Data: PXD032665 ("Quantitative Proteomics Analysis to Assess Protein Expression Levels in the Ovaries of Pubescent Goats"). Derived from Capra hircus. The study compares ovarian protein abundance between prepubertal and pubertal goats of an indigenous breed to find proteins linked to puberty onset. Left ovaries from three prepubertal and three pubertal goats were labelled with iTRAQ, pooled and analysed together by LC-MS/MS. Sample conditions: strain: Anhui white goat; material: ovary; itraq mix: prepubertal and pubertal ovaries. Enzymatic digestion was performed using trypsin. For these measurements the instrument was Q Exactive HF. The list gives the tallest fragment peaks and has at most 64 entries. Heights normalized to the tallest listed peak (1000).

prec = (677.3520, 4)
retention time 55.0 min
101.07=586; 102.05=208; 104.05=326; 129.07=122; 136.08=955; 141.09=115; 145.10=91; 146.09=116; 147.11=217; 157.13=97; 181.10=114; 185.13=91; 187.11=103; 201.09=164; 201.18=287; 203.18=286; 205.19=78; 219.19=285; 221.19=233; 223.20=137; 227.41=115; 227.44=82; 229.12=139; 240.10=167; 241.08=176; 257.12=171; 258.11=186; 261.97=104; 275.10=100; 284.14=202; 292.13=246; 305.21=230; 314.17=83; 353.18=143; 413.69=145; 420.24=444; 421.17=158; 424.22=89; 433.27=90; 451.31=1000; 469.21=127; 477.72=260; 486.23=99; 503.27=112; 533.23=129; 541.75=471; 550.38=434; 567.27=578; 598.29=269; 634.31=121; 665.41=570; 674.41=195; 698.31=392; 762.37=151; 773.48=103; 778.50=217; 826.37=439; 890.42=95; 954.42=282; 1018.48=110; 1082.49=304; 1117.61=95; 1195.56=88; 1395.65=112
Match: [iTRAQ8plex]-DM[Oxidation]MQQQLAEYQELLDVK[iTRAQ8plex]
Chance of being right: 0.99
Molecular formula: C103[13C]14H192N28[15N]2O38S2
Intensity explained: 59%
Backbone bonds with an ion: 12 of 16
Observed mass: 2705.379 Da
Peak identities: 451.31 is y(1) +K[iTRAQ8plex] | 550.38 is y(2) +V | 665.41 is y(3) +D | 778.50 is y(4) +L | 420.24 is b(1) +[iTRAQ8plex]-D | 567.27 is b(2) +M[Oxidation] | 698.31 is b(3) +M | 826.37 is b(4) +Q | 954.42 is b(5) +Q | 1082.49 is b(6) +Q | 1195.56 is b(7) +L | 1395.65 is b(9) +AE | 503.27 is b(2)-CH4SO | 634.31 is b(3)-CH4SO | 762.37 is b(4)-CH4SO | 890.42 is b(5)-CH4SO | 1018.48 is b(6)-CH4SO | 201.09 is AE internal | 229.12 is LD internal | 257.12 is QQ internal | 258.11 is QE internal | 314.17 is LAE internal | 101.07 is imm Q | 102.05 is imm E | 104.05 is imm M | 136.08 is imm Y | 305.21 is whole tag